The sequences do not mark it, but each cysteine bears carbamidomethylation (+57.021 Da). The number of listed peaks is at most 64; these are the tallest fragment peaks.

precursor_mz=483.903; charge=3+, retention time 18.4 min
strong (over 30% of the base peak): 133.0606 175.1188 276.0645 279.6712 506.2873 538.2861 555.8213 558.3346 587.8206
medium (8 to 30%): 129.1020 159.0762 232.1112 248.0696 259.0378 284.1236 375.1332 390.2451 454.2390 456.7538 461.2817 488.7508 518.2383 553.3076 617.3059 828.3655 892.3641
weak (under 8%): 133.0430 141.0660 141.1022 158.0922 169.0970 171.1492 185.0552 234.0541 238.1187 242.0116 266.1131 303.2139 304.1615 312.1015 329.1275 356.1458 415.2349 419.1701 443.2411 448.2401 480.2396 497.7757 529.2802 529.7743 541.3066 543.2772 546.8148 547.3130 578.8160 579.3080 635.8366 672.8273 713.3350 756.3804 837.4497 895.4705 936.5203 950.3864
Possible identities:
- DCVVM(ox)RDPASKR (99%)
Mods: oxidation on M5
Elemental formula: C57H100N20O20S2
Monoisotopic mass: 1448.6864 Da
From protein: Heterogeneous nuclear ribonucleoproteins A2/B1 (HNRNPA2B1, P22626)
Position in protein: 49-60
Species: Homo sapiens
Neutral mass: 1448.687 Da
Ion assignments:
133.0430  Imm-C(cam)
141.0660  internal AS-H2O
141.1022  internal PA-CO
158.0922  y1-NH3
159.0762  internal AS
169.0970  internal PA
175.1188  y1
248.0696  a2
276.0645  b2
279.6712  y5++
284.1236  internal DPA
303.2139  y2
375.1332  b3
390.2451  y3
415.2349  y7++
419.1701  internal M(ox)RD
456.7538  y8-CH4SO++
461.2817  y4
480.2396  y8-NH3++
488.7508  y8++
506.2873  y9-CH4SO++
518.2383  internal VM(ox)RD
529.2802  y9-H2O++
529.7743  y9-NH3++
538.2861  y9++
541.3066  y5-NH3
555.8213  y10-CH4SO++
558.3346  y5
578.8160  y10-H2O++
579.3080  y10-NH3++
587.8206  y10++
713.3350  b6-CH4SO
828.3655  b7-CH4SO
892.3641  b7

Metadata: The biological source of the sample is Homo sapiens. Recorded for this sample: clinical group: histologically normal; time: fetal; material: testis; extract: basic reversed-phase peptide fractionation; method: basic reversed-phase fractionation, LTQ Orbitrap Elite; fraction: 03. The method of fragmentation was HCD.